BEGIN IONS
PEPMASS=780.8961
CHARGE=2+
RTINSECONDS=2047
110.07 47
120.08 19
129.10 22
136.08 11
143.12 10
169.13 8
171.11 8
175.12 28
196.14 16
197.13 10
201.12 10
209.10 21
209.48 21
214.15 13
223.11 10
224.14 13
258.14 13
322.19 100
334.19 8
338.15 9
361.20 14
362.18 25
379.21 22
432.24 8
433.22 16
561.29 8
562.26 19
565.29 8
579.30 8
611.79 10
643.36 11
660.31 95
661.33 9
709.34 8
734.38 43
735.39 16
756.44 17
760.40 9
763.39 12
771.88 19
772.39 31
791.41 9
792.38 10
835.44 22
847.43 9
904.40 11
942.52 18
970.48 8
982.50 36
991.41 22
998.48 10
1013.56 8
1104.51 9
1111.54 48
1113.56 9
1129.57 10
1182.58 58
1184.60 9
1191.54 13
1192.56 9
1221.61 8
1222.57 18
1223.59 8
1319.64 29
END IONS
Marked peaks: 175.12 y1, 322.19 y2, 734.38 y6, 835.44 y7, 982.50 y8, 1111.54 y9, 1182.58 y10, 1319.64 y11, 379.21 b3, 579.30 b5, 224.14 b2-H2O, 361.20 b3-H2O, 362.18 b3-NH3, 432.24 b4-H2O, 433.22 b4-NH3, 561.29 b5-H2O, 562.26 b5-NH3, 709.34 b6-NH3, 1221.61 b11-H2O, 1222.57 b11-NH3, 611.79 b11-NH3^2, 214.15 a2, 771.88 parent-H2O^2, 772.39 parent-NH3^2, 169.13 internal PV-CO, 197.13 internal PV, 201.12 internal VT, 209.10 internal HA, 338.15 internal HAE, 110.07 Imm-H, 120.08 Imm-F
Plausible peptides:
1) QIHAEFTPVTDFR, probability 0.99
Elemental formula: C71H105N19O21
Calculated monoisotopic mass: 1559.7732 Da
Bond coverage: 8 of 12
From protein: Putative U2 snRNP auxiliary factor (TGGT1_236910, A0A125YHP4)
Protein's organism: Toxoplasma gondii

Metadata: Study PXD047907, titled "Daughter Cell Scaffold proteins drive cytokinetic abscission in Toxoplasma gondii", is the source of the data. The material is from Toxoplasma gondii GT1. Conditions of this sample: material: tachyzoites. Proteolytic enzyme: trypsin. The instrument in this experiment was Q Exactive.